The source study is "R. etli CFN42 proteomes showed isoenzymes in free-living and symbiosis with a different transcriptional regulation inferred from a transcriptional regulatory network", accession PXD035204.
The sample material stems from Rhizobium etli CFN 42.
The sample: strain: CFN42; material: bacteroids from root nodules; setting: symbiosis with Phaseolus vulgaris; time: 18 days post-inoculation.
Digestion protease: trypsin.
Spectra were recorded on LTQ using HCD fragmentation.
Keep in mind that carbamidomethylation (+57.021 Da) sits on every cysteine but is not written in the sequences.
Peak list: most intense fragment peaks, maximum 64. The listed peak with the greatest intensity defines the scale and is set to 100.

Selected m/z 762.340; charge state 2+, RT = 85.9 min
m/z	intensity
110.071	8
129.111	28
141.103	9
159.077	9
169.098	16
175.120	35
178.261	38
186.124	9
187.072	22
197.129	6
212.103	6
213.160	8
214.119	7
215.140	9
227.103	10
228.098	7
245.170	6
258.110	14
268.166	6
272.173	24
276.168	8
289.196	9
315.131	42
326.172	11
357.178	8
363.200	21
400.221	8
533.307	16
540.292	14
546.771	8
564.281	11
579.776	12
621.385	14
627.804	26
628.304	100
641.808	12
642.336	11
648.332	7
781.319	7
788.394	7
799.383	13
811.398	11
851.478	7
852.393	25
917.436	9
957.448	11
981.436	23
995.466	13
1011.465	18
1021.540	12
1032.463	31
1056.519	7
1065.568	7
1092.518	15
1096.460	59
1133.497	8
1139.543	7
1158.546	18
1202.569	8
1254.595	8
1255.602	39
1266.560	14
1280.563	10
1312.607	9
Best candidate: DAAGIDEGM(+15.99)DGISTR (confidence 0.99)
Modified residues: oxidation on M9
Molecular formula: C59H98N18O27S
Theoretical neutral mass: 1522.6570 Da
Bonds covered: 11 of 14
Species: Rhizobium etli
Measured neutral mass: 1522.665 Da
Peak assignments:
110.071	8	unassigned
129.111	28	unassigned
141.103	9	unassigned
159.077	9	a_2
169.098	16	unassigned
175.120	35	y_1
178.261	38	unassigned
186.124	9	unassigned
187.072	22	b_2
197.129	6	unassigned
212.103	6	unassigned
213.160	8	unassigned
214.119	7	unassigned
215.140	9	unassigned
227.103	10	unassigned
228.098	7	unassigned
245.170	6	unassigned
258.110	14	b_3
268.166	6	unassigned
272.173	24	unassigned
276.168	8	y_2
289.196	9	unassigned
315.131	42	b_4
326.172	11	unassigned
357.178	8	AGID internal
363.200	21	y_3
400.221	8	unassigned
533.307	16	y_5
540.292	14	unassigned
546.771	8	unassigned
564.281	11	unassigned
579.776	12	unassigned
621.385	14	unassigned
627.804	26	unassigned
628.304	100	unassigned
641.808	12	unassigned
642.336	11	unassigned
648.332	7	y_6
781.319	7	unassigned
788.394	7	y_8-CH4SO
799.383	13	unassigned
811.398	11	unassigned
851.478	7	unassigned
852.393	25	y_8
917.436	9	y_9-CH4SO
957.448	11	unassigned
981.436	23	y_9
995.466	13	unassigned
1011.465	18	unassigned
1021.540	12	unassigned
1032.463	31	y_10-CH4SO
1056.519	7	unassigned
1065.568	7	unassigned
1092.518	15	unassigned
1096.460	59	y_10
1133.497	8	unassigned
1139.543	7	unassigned
1158.546	18	unassigned
1202.569	8	y_12-CH4SO
1254.595	8	unassigned
1255.602	39	unassigned
1266.560	14	y_12
1280.563	10	unassigned
1312.607	9	unassigned